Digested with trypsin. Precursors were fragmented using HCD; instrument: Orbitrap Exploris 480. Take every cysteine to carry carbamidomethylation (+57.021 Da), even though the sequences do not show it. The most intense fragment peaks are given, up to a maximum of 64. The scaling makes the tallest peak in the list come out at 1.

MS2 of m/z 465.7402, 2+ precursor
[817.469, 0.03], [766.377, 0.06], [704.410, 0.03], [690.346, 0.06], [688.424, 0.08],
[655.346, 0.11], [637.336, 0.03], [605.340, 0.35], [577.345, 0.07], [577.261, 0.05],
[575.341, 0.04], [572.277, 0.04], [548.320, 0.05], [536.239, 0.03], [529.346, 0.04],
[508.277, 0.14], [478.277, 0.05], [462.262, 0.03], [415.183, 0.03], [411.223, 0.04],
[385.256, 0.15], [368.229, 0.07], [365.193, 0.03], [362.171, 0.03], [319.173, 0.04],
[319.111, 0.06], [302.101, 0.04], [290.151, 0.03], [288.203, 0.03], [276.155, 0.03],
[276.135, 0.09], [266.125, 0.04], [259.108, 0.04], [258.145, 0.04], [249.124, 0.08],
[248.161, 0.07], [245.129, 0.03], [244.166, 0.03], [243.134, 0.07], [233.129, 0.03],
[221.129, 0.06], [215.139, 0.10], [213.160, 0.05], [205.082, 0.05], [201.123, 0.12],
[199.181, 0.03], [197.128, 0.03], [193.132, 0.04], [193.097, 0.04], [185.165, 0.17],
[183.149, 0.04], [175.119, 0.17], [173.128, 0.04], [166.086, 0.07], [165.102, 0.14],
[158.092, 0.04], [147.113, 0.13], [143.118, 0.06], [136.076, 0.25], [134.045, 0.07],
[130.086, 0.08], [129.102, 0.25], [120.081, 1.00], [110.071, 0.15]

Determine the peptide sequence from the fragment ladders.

Taking the precursor at m/z 465.7402 with its charge of 2+, we get a neutral mass of 929.466 Da.

In the y series, reading runs from the C-terminus and begins at water plus a proton (19.018):
y1 147.113: +128.095 = K
y2 248.161: +101.048 = T
y3 411.223: +163.062 = Y
y4 508.277: +97.054 = P
y5 655.346: +147.069 = F
From the end of the y ladder to the whole peptide (MH+): 275.13 = a gap that fits F + Q, or K + M(+15.99) (order open)

Reading, N- to C-terminus: [gap 275.13]FPYTK (unresolved stretches are given as masses).

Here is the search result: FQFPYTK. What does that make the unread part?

Gap 275.13 -> FQ (275.127)
Whole peptide: calculated 929.465 Da, measured 929.466.

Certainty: 98%
Fragment annotation:
120.081 → imm(F)
129.102 → y1-H2O
130.086 → y1-NH3
136.076 → imm(Y)
147.113 → y1
248.161 → y2
259.108 → b2-NH3
276.135 → b2
319.173 → y5-H2O^2
362.171 → internal PYT
411.223 → y3
508.277 → y4
637.336 → y5-H2O
655.346 → y5
766.377 → y6-NH3
Further peaks fit a co-eluting peptide: FKDADLVGYPLR [z=3] - y1 175.119, y2 288.203, y3 385.256, y4 548.320, b5 577.261, y5 605.340, b6 690.346, y6 704.410